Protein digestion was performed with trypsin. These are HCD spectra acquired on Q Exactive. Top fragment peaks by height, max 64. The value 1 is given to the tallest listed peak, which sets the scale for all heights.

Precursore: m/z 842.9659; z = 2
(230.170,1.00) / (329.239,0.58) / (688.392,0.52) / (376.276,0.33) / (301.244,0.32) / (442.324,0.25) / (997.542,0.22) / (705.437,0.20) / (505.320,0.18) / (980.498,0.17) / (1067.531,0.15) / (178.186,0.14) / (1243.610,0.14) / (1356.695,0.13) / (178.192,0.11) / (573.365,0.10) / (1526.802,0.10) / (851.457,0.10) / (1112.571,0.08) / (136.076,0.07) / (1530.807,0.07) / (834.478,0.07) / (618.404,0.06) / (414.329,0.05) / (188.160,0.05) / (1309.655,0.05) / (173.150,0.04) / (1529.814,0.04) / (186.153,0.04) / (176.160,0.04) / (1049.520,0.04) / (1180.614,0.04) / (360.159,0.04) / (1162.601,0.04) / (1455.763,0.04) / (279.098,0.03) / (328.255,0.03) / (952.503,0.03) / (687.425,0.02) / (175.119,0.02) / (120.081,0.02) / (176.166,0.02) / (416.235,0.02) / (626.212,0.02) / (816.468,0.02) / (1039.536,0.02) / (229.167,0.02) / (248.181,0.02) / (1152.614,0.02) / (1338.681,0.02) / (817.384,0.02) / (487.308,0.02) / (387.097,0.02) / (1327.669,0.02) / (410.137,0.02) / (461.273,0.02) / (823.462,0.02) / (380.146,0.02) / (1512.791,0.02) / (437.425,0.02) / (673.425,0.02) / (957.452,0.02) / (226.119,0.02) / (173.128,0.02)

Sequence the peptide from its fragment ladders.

The precursor's neutral mass is 1683.917 Da, given m/z 842.9659 and charge 2+.

Start at 19.018 (water plus a proton) and follow the y series from the C-terminus:
y1 376.276: +357.258 = K(+229.16)
y2 505.320: +129.044 = E
y3 618.404: +113.084 = L/I
y4 705.437: +87.033 = S
y5 834.478: +129.041 = E
y6 997.542: +163.064 = Y
y7 1112.571: +115.029 = D
y8 1243.610: +131.039 = M
y9 1356.695: +113.085 = L/I
End of the y ladder to MH+: 328.23 = V with the terminal +229.16

b ions, from the N-terminus, starting at a proton (1.007):
b1 329.239: +328.232 = V with the terminal +229.16
b2 442.324: +113.085 = L/I
b3 573.365: +131.041 = M
b4 688.392: +115.027 = D
b5 851.457: +163.065 = Y
b6 980.498: +129.041 = E
b7 1067.531: +87.033 = S
b8 1180.614: +113.083 = L/I
b9 1309.655: +129.041 = E
How far from the last b ion to MH+ minus water? 357.26 = K(+229.16)

We match the spectrum to [+229.1629]-VIMDYESLEK[+229.1629], calculated mass 1683.916 Da. Note that the steps do not separate L from I.

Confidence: 0.99
What each peak is:
* 136.076 = imm. Y
* 230.170 = cleaved tag
* 279.098 = int(DY)
* 301.244 = a1
* 329.239 = b1
* 360.159 = int(IMD)
* 376.276 = y1
* 380.146 = int(YES)
* 410.137 = int(MDY)
* 414.329 = a2
* 442.324 = b2
* 487.308 = y2-H2O
* 505.320 = y2
* 573.365 = b3
* 618.404 = y3
* 687.425 = y4-H2O
* 688.392 = b4
* 705.437 = y4
* 816.468 = y5-H2O
* 823.462 = a5
* 834.478 = y5
* 851.457 = b5
* 952.503 = a6
* 980.498 = b6
* 997.542 = y6
* 1039.536 = a7
* 1049.520 = b7-H2O
* 1067.531 = b7
* 1112.571 = y7
* 1152.614 = a8
* 1162.601 = b8-H2O
* 1180.614 = b8
* 1243.610 = y8
* 1309.655 = b9
* 1338.681 = y9-H2O
* 1356.695 = y9